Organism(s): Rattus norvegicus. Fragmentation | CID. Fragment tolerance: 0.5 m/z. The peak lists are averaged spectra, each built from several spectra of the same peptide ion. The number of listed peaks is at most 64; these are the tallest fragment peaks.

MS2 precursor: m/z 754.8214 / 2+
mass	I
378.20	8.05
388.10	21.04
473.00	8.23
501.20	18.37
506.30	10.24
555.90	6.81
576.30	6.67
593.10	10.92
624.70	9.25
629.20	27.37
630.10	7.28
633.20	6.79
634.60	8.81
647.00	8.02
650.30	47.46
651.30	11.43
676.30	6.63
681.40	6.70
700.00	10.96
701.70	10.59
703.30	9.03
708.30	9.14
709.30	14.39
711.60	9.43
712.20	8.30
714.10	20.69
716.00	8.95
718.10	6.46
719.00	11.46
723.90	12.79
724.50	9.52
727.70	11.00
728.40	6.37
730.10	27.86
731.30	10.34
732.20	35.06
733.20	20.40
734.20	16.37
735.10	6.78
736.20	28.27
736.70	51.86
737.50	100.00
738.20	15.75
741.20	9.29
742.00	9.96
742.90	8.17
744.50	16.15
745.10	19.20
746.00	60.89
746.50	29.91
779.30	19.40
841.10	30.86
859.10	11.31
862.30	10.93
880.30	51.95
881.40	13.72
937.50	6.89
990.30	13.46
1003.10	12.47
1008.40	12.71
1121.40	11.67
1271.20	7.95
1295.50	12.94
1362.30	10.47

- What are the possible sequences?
  - Q(pyro)EM(ox)LQTEGSQC(cam)AK (confidence 99%)

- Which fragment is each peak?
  {"746.00": "parent-H2O++", "880.30": "y8", "650.30": "y6", "629.20": "b5", "388.10": "b3", "779.30": "y7", "501.20": "b4", "881.40": "y8 13C", "1008.40": "y9", "1121.40": "y10", "651.30": "y6 13C", "862.30": "y8-H2O", "593.10": "y5", "506.30": "y4", "712.20": "b6-H2O", "378.20": "y3", "630.10": "b5 13C", "633.20": "y6-NH3", "576.30": "y5-NH3"}

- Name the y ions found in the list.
  y3, y4, y5, y6, y7, y8, y9 and y10.

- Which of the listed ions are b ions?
  b3, b4 and b5.

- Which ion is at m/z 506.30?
  mz=506.30; ion=y4; description=the last 4 residues (QCAK), charge 1+